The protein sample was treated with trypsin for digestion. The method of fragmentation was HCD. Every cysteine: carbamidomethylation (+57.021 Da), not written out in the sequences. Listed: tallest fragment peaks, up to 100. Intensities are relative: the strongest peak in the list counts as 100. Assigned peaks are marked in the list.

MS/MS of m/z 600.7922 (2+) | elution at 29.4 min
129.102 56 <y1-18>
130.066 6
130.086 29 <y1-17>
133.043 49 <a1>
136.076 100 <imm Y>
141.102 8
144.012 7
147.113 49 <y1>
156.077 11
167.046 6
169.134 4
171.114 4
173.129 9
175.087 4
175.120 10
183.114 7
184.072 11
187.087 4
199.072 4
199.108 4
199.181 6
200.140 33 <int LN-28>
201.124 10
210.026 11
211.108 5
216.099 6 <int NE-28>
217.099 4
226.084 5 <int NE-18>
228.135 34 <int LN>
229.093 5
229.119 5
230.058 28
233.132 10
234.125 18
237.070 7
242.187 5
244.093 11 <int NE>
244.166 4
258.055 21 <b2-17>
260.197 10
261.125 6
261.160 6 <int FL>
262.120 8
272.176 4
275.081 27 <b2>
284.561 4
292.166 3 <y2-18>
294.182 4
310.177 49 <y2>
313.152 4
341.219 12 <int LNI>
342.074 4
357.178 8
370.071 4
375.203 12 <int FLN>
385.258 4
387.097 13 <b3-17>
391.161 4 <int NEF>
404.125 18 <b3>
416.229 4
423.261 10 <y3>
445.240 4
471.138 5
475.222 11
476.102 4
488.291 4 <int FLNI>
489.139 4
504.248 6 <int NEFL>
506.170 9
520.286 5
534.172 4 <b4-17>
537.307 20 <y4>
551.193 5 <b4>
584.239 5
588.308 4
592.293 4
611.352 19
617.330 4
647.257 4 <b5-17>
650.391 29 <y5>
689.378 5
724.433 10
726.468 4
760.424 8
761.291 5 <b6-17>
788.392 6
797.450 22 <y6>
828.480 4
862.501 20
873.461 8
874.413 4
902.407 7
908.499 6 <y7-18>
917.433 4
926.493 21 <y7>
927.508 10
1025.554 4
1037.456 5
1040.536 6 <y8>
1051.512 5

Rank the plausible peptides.
CNEFLNIYK (confidence 99%)

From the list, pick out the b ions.
b2, b3 and b4.

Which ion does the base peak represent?
Peak m/z 136.076 -> imm Y: the immonium ion of tyrosine.